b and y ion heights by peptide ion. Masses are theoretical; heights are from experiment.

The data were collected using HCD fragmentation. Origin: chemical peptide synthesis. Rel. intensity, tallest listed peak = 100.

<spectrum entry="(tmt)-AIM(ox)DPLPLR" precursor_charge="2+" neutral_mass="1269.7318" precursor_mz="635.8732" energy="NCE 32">
<mz_values>175.119 301.207 385.256 414.291 595.393 676.354 886.491</mz_values>
<intensity_values>5 4 2 3 100 29 3</intensity_values>
<label>"y1" "b1" "y3" "b2" "y5" "b4" "b6"</label>
</spectrum>

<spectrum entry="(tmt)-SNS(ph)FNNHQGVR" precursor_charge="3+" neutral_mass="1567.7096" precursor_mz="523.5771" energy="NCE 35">
<mz_values>175.119 274.187 298.667 317.202 331.209 355.688 412.710 431.245 459.267 486.244 596.326 710.369 824.412 973.398</mz_values>
<intensity_values>49 5 46 6 68 19 8 22 100 13 49 26 16 4</intensity_values>
<label>"y1" "y2" "y5^2+" "b1" "y3" "y6^2+" "y7^2+" "b2" "y4" "y8^2+" "y5" "y6" "y7" "b6"</label>
</spectrum>

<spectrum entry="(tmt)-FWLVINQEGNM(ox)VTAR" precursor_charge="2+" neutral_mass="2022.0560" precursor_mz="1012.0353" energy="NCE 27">
<mz_values>175.119 246.156 347.204 377.239 446.272 563.318 593.308 676.402 707.350 764.372 775.470 823.920 888.555 893.415 1002.597 1021.473 1130.656 1135.516 1248.600 1259.699 1347.669 1430.763 1460.753 1646.832</mz_values>
<intensity_values>23 10 18 90 9 68 3 92 4 32 100 6 68 14 19 14 12 36 35 17 21 3 12 11</intensity_values>
<label>"y1" "y2" "y3" "b1" "y4" "b2" "y5" "b3" "y6" "y7" "b4" "y14^2+" "b5" "y8" "b6" "y9" "b7" "y10" "y11" "b8" "y12" "b10" "y13" "y14"</label>
</spectrum>

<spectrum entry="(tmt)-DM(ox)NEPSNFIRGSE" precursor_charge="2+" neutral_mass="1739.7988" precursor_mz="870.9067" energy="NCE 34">
<mz_values>148.060 235.092 292.114 345.197 448.215 492.233 561.299 606.275 708.367 725.353 735.318 797.380 822.410 909.442 919.403 1006.495 1033.446 1135.538 1180.514 1249.581 1396.616</mz_values>
<intensity_values>11 6 3 100 16 5 11 7 14 7 29 2 10 4 4 85 10 8 4 15 2</intensity_values>
<label>"y1" "y2" "y3" "b1" "y4" "b2" "y5" "b3" "y6" "b10^2+" "b4" "b12^2+" "y7" "y8" "b6" "y9" "b7" "y10" "b8" "y11" "y12"</label>
</spectrum>

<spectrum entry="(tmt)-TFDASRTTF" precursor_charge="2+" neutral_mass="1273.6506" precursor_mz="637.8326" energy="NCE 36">
<mz_values>166.086 267.134 331.218 454.245 478.286 504.769 524.283 555.293 593.313 611.315 664.350 682.352 751.382 797.379 944.447</mz_values>
<intensity_values>13 13 19 23 10 3 6 13 100 6 39 77 19 10 16</intensity_values>
<label>"y1" "y2" "b1" "b6^2+" "b2" "b7^2+" "y4" "b8^2+" "b3" "y5" "b4" "y6" "b5" "y7" "y8"</label>
</spectrum>

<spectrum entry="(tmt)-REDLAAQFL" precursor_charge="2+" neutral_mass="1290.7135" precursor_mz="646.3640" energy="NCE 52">
<mz_values>132.102 279.170 372.216 386.271 407.735 443.253 515.314 630.341 743.425 814.462 885.499</mz_values>
<intensity_values>23 12 35 31 35 4 12 100 27 23 8</intensity_values>
<label>"y1" "y2" "b4^2+" "b1" "b5^2+" "b6^2+" "b2" "b3" "b4" "b5" "b6"</label>
</spectrum>

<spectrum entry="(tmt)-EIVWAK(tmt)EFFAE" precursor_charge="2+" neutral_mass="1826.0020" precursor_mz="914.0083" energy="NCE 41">
<mz_values>148.060 219.098 359.213 472.297 571.365 593.373 657.895 731.429 757.445 804.963 828.482 999.535 1070.572 1256.651 1355.720</mz_values>
<intensity_values>1 2 100 68 61 13 27 10 20 4 14 6 6 4 2</intensity_values>
<label>"y1" "y2" "b1" "b2" "b3" "b6^2+" "b7^2+" "b8^2+" "b4" "b9^2+" "b5" "y6" "y7" "y8" "y9"</label>
</spectrum>

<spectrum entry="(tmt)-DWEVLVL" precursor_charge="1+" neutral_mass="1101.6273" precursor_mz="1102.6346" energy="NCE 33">
<mz_values>345.197 531.276 660.319 759.387 872.472 971.540</mz_values>
<intensity_values>29 17 100 88 78 29</intensity_values>
<label>"b1" "b2" "b3" "b4" "b5" "b6"</label>
</spectrum>

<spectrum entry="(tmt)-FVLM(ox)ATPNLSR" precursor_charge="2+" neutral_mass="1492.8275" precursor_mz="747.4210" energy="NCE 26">
<mz_values>175.119 262.151 375.235 377.239 476.307 586.331 589.391 687.378 736.427 758.416 807.464 905.451 908.511 1018.535 1117.603 1119.607 1232.691 1319.723</mz_values>
<intensity_values>96 8 5 93 100 52 62 29 26 38 21 32 78 54 51 9 6 20</intensity_values>
<label>"y1" "y2" "y3" "b1" "b2" "y5" "b3" "y6" "b4" "y7" "b5" "y8" "b6" "y9" "y10" "b8" "b9" "b10"</label>
</spectrum>

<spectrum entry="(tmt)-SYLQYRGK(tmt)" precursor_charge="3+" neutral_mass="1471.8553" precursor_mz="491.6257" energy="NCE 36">
<mz_values>295.203 317.202 376.276 376.734 433.297 440.764 480.266 497.306 520.790 549.301 578.837 593.350 721.408 752.462 880.520 884.472 993.604</mz_values>
<intensity_values>4 20 26 7 100 4 83 9 16 4 18 77 50 1 3 10 1</intensity_values>
<label>"y3^2+" "b1" "y1" "y4^2+" "y2" "y5^2+" "b2" "y6^2+" "b6^2+" "b7^2+" "y7^2+" "b3" "b4" "y4" "y5" "b5" "y6"</label>
</spectrum>

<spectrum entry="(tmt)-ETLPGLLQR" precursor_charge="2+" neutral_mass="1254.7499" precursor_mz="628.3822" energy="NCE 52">
<mz_values>175.119 303.178 359.213 460.260 573.345 586.367 670.397 683.420 727.419 796.504 840.503 897.552</mz_values>
<intensity_values>82 11 78 100 71 5 9 19 52 3 4 4</intensity_values>
<label>"y1" "y2" "b1" "b2" "b3" "y5" "b4" "y6" "b5" "y7" "b6" "y8"</label>
</spectrum>

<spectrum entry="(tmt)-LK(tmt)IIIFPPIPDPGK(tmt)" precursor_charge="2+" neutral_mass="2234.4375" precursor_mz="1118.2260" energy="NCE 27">
<mz_values>343.254 376.276 530.350 700.512 742.430 747.515 813.596 853.555 926.680 947.103 952.567 1039.764 1049.619 1186.833 1196.688 1309.772 1494.022 1706.102</mz_values>
<intensity_values>1 3 100 3 22 1 6 4 7 2 2 11 27 33 4 2 5 12</intensity_values>
<label>"b1" "y1" "y3" "b2" "y5" "b9^2+" "b3" "b11^2+" "b4" "y13^2+" "y7" "b5" "y8" "b6" "y9" "y10" "b9" "b11"</label>
</spectrum>

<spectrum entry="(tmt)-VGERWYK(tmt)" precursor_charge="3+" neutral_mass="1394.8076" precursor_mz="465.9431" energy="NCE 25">
<mz_values>270.173 329.239 336.206 363.213 376.276 386.260 429.245 441.263 510.777 515.303 534.295 539.339 671.404 725.418</mz_values>
<intensity_values>12 9 100 8 70 4 12 58 16 33 25 69 4 55</intensity_values>
<label>"y2^2+" "b1" "b4^2+" "y3^2+" "y1" "b2" "b5^2+" "y4^2+" "b6^2+" "b3" "y6^2+" "y2" "b4" "y3"</label>
</spectrum>

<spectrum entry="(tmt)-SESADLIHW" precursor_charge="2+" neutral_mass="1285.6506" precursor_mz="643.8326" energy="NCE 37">
<mz_values>205.097 317.202 342.156 446.245 533.277 541.788 604.314 719.341 832.425 945.509</mz_values>
<intensity_values>2 2 29 5 4 1 5 100 60 22</intensity_values>
<label>"y1" "b1" "y2" "b2" "b3" "b8^2+" "b4" "b5" "b6" "b7"</label>
</spectrum>